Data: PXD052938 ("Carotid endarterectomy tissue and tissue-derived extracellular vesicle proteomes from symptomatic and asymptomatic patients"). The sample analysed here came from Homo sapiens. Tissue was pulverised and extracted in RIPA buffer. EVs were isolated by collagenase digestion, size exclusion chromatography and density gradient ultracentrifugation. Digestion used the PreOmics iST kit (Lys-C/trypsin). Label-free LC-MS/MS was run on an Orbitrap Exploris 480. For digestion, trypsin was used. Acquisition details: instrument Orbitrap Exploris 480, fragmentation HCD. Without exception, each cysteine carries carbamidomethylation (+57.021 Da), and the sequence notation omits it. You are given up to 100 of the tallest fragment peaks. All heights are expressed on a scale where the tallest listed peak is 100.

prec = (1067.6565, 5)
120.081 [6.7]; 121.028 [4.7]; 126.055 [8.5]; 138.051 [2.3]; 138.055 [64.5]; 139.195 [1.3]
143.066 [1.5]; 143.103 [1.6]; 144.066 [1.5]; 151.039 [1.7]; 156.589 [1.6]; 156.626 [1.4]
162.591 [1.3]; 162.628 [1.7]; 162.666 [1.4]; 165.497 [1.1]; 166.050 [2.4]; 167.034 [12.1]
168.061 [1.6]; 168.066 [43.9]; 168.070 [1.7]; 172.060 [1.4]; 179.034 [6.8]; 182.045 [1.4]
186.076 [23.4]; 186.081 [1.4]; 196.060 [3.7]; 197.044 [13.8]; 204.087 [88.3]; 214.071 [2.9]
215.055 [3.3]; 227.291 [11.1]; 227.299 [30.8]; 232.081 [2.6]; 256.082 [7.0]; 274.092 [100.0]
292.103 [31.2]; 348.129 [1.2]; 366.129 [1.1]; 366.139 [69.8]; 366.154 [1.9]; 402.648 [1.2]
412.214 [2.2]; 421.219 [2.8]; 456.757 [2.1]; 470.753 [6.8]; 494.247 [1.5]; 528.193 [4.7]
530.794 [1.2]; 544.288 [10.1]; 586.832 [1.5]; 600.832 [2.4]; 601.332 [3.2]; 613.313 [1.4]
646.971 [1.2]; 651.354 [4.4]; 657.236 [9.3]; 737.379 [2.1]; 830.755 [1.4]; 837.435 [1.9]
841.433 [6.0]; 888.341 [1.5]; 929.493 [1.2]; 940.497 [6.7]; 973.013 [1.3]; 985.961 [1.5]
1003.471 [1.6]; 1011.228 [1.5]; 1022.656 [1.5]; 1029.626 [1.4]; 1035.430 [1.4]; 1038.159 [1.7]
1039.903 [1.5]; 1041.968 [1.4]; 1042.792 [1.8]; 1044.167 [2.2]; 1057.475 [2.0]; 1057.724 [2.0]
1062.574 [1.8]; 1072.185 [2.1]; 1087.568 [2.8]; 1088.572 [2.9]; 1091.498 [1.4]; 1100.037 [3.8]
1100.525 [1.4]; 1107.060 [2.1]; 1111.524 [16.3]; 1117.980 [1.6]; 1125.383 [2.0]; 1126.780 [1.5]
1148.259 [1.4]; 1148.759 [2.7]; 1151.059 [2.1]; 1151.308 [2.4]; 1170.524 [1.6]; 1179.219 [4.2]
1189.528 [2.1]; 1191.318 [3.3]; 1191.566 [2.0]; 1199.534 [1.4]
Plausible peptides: {"RHAELSFVFLTDGVTGN(+2204.77)DSLHESAHSM(+15.99)R": "90%"}
Calculated mass: 5333.2458 Da
Precursor mass error: +0.1 ppm
Cleavages seen: 9 of 27
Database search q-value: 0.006
Source protein: Collagen alpha-2(VI) chain (COL6A2, P12110)
Residues: 938-965
Measured neutral mass: 5333.246 Da
Residues the ladder does not order: R1-E4, L5-F7, D12-G13, V14-T15, G16-D18, S19-R28
Peak annotations: NeuAc-H2O = 274.092, HexNAc = 204.087, HexHexNAc = 366.139, HexNAc fragment = 138.055, HexNAc-2H2O = 168.066, NeuAc = 292.103, HexNAc-H2O = 186.076, Y1^3+ = 1111.524, b9^2+ = 544.288, HexHexNAcNeuAc = 657.236, b8^2+ = 470.753, b8 = 940.497, F immonium = 120.081, b7 = 841.433, Hex2HexNAc = 528.193, b11^2+ = 651.354, Y2^3+ = 1179.219, b10^2+ M+1 = 601.332, b9 M+1 = 1088.572, b7^2+ = 421.219, b9 = 1087.568, b10^2+ = 600.832, b7-18^2+ = 412.214, b13^2+ = 737.379, b15^2+ = 837.435, y10 = 1170.524, b4 = 494.247, HexNAc fragment = 144.066